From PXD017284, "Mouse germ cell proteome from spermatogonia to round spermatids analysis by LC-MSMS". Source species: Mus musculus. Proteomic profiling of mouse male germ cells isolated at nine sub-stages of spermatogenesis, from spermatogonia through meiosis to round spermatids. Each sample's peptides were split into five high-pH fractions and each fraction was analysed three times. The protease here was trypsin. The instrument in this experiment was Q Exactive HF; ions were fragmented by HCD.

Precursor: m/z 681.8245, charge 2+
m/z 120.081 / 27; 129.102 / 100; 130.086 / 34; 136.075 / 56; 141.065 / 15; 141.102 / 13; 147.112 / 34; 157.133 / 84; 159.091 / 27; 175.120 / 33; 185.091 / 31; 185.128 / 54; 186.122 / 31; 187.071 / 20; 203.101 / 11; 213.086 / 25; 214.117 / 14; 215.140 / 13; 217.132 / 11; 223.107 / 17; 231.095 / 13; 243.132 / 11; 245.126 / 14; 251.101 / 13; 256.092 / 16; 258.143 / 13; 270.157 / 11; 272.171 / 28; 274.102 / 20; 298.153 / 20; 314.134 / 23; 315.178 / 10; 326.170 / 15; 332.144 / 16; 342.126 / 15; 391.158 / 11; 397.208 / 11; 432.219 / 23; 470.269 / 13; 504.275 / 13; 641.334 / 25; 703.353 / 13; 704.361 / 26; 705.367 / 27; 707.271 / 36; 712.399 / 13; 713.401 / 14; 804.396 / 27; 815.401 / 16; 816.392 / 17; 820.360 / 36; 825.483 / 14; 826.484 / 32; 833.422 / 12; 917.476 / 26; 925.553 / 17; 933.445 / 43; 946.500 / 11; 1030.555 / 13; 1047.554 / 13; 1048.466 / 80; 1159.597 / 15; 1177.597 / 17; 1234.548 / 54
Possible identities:
1. KWDLIC[Carbamidomethyl]DQER	99%
Chemical formula: C58H91N17O19S
Error: -3.9 ppm
Bond coverage: 8 of 9
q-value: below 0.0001
Protein match: Formin-like protein 3 (Fmnl3, Q6ZPF4)
Location: 63-72
Stretches of unproven order: Q8-E9
Peak identities:
m/z 120.081 / 27 ?; 129.102 / 100 ?; 130.086 / 34 ?; 136.075 / 56 ?; 141.065 / 15 ?; 141.102 / 13 ?; 147.112 / 34 ?; 157.133 / 84 ?; 159.091 / 27 imm. W; 175.120 / 33 y1; 185.091 / 31 ?; 185.128 / 54 ?; 186.122 / 31 ?; 187.071 / 20 ?; 203.101 / 11 ?; 213.086 / 25 ?; 214.117 / 14 ?; 215.140 / 13 ?; 217.132 / 11 ?; 223.107 / 17 ?; 231.095 / 13 ?; 243.132 / 11 ?; 245.126 / 14 ?; 251.101 / 13 ?; 256.092 / 16 ?; 258.143 / 13 ?; 270.157 / 11 ?; 272.171 / 28 ?; 274.102 / 20 ?; 298.153 / 20 b2-NH3; 314.134 / 23 ?; 315.178 / 10 b2; 326.170 / 15 ?; 332.144 / 16 ?; 342.126 / 15 ?; 391.158 / 11 ?; 397.208 / 11 ?; 432.219 / 23 y3; 470.269 / 13 ?; 504.275 / 13 ?; 641.334 / 25 ?; 703.353 / 13 ?; 704.361 / 26 ?; 705.367 / 27 ?; 707.271 / 36 y5; 712.399 / 13 ?; 713.401 / 14 ?; 804.396 / 27 ?; 815.401 / 16 ?; 816.392 / 17 b6; 820.360 / 36 y6; 825.483 / 14 ?; 826.484 / 32 ?; 833.422 / 12 ?; 917.476 / 26 ?; 925.553 / 17 ?; 933.445 / 43 y7; 946.500 / 11 ?; 1030.555 / 13 ?; 1047.554 / 13 ?; 1048.466 / 80 y8; 1159.597 / 15 ?; 1177.597 / 17 ?; 1234.548 / 54 y9